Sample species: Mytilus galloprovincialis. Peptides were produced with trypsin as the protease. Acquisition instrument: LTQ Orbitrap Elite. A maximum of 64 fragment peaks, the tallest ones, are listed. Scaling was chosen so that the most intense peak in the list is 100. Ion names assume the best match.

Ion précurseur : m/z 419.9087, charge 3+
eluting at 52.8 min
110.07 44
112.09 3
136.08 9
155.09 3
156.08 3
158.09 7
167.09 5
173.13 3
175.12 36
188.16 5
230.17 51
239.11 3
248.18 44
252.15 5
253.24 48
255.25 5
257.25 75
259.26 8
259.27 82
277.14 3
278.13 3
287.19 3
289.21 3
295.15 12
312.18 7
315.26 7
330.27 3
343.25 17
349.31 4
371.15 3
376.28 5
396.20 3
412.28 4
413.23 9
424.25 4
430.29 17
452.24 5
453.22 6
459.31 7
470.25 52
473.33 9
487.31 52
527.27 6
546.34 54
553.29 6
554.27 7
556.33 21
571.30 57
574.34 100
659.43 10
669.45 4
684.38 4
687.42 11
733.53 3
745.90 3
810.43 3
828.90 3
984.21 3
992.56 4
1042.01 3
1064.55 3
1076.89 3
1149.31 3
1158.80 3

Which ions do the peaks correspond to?
175.12 y1 +R; 312.18 y2 +H; 413.23 y3 +T; 470.25 y4 +G; 571.30 y5 +T; 684.38 y6 +L; 343.25 b1 +(+229.16)-L; 430.29 b2 +S; 487.31 b3 +G; 574.34 b4 +S; 687.42 b5 +L; 158.09 y1-NH3; 295.15 y2-NH3; 396.20 y3-NH3; 452.24 y4-H2O; 453.22 y4-NH3; 553.29 y5-H2O; 554.27 y5-NH3; 412.28 b2-H2O; 556.33 b4-H2O; 315.26 a1; 459.31 a3; 546.34 a4; 659.43 a5; 239.11 internal-TH; 110.07 Imm-H; 112.09 Imm-R-NH3; 230.17 whole tag

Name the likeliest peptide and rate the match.
(+229.16)-LSGSLTGTHR - 99%

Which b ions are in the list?
b1, b2, b3, b4 and b5.

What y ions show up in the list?
y1, y2, y3, y4, y5 and y6.

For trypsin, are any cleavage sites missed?
There are none.